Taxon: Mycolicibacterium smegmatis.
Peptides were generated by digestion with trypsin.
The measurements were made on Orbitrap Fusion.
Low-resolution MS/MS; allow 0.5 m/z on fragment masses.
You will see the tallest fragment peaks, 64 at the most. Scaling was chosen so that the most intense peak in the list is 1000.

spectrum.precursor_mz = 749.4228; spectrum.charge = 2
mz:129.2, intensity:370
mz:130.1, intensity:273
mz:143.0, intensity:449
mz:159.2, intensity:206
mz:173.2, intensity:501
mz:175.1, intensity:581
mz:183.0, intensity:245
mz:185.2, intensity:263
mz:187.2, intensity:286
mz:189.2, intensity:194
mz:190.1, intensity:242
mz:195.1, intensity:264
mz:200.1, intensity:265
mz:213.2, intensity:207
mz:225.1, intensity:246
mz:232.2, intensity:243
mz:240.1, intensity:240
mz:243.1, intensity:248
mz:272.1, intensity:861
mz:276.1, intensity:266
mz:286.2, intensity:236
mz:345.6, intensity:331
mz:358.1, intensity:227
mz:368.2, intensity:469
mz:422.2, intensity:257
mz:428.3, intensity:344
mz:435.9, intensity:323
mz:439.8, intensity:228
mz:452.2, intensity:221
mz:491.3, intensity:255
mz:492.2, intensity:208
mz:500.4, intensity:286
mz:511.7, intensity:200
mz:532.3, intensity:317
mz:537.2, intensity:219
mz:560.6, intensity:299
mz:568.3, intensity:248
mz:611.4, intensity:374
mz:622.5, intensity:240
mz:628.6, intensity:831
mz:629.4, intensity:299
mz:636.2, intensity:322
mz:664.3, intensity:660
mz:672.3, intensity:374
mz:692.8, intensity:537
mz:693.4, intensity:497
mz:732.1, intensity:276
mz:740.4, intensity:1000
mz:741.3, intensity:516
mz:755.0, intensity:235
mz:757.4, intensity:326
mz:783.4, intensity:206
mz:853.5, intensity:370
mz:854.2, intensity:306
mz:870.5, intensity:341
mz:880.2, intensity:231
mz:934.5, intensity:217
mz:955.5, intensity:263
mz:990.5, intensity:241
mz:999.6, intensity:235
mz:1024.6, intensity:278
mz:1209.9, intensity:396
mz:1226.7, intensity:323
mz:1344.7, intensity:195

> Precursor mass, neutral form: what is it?
1496.831 Da, where the mass equals 2 times (m/z − 1.00728).

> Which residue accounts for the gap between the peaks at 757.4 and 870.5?
The interval measures 113.1 and matches leucine or isoleucine (L/I), residue mass 113.1.

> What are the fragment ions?
ion	m/z
a2+	143.0
y1+	175.1
y2+ or b3+	272.1
b5-H2O+	368.2
y3+	428.3
y7++	435.9
y8-H2O++	491.3
y8++	500.4
y5-NH3+	611.4
y12++	664.3
y13++	692.8
prec-H2O++	740.4
y6+	757.4
y7+	870.5
y8+	999.6
y11+	1226.7

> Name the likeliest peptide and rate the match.
IGTGGLELEVTRPR (99%)